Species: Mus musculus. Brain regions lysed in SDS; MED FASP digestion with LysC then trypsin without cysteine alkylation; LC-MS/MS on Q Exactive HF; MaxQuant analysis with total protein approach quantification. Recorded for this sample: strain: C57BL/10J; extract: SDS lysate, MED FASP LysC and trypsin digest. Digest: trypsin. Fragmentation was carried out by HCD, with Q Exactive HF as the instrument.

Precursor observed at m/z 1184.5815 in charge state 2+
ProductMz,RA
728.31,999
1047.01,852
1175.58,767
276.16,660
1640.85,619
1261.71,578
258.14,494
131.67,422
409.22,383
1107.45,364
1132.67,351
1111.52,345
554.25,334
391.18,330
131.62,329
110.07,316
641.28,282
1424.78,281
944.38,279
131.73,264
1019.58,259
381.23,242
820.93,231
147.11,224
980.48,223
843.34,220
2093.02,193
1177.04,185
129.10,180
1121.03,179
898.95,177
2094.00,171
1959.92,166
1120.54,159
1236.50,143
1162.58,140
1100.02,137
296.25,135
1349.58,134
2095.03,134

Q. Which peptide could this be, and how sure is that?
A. GLTHPIRMLLEYTDSSYDEK - near certain

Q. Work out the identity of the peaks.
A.
728.31 y6
1047.01 b18²⁺
1175.58 precursor-H2O²⁺
276.16 y2
1640.85 b14
1261.71 b11
258.14 y2-H2O
409.22 b4
1107.45 y9
1132.67 b10
1111.52 b19²⁺
554.25 y4
391.18 y3
110.07 immonium H
641.28 y5
1424.78 b12
944.38 y8
1019.58 b9
381.23 a4
820.93 b14²⁺
147.11 y1
980.48 y16²⁺
843.34 y7
2093.02 b18
129.10 y1-H2O
898.95 b16-H2O²⁺
1236.50 y10
1349.58 y11

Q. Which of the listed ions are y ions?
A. y1, y2, y3, y4, y5, y6, y7, y8, y9, y10, y11 and y16.

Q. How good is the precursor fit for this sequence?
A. The theoretical m/z is 1184.5781, which gives an error of +2.9 ppm.

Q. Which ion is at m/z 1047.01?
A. At m/z 1047.01 the ion is b18²⁺, which denotes the first 18 residues (GLTHPIRMLLEYTDSSYD), charge 2+.

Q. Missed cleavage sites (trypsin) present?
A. The sequence shows 1: after R7.